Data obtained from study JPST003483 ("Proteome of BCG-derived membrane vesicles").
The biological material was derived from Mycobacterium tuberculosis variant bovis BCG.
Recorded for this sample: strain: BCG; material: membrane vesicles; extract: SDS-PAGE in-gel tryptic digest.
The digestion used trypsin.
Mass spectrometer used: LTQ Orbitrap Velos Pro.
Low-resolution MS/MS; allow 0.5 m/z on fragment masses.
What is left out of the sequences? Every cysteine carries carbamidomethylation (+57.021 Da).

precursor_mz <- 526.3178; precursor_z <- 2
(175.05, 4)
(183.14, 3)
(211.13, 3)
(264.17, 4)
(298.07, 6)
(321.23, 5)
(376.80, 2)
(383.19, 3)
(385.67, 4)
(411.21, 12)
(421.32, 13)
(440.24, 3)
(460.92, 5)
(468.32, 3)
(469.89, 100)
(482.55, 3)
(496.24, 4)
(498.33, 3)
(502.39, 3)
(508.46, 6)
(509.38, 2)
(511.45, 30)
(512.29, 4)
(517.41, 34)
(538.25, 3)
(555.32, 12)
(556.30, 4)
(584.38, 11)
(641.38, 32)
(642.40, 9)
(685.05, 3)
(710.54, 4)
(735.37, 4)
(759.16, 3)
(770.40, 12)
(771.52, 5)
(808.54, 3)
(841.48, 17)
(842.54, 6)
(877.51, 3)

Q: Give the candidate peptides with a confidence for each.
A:
- LPAEGPAVK[+14.0157]R [90%]

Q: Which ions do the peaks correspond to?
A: 175.05 [y1] | 584.38 [y5] | 641.38 [y6] | 321.23 [y6^2] | 770.40 [y7] | 385.67 [y7^2] | 841.48 [y8] | 421.32 [y8^2] | 469.89 [y9^2] | 211.13 [b2] | 411.21 [b4] | 468.32 [b5] | 735.37 [b8] | 877.51 [b9] | 264.17 [b3-H2O] | 183.14 [a2] | 383.19 [a4] | 440.24 [a5] | 517.41 [precursor-H2O^2] | 642.40 [y6 isotope] | 771.52 [y7 isotope] | 842.54 [y8 isotope]

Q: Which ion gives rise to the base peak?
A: m/z 469.89 is y9^2: the last 9 residues (PAEGPAVKR), charge 2+.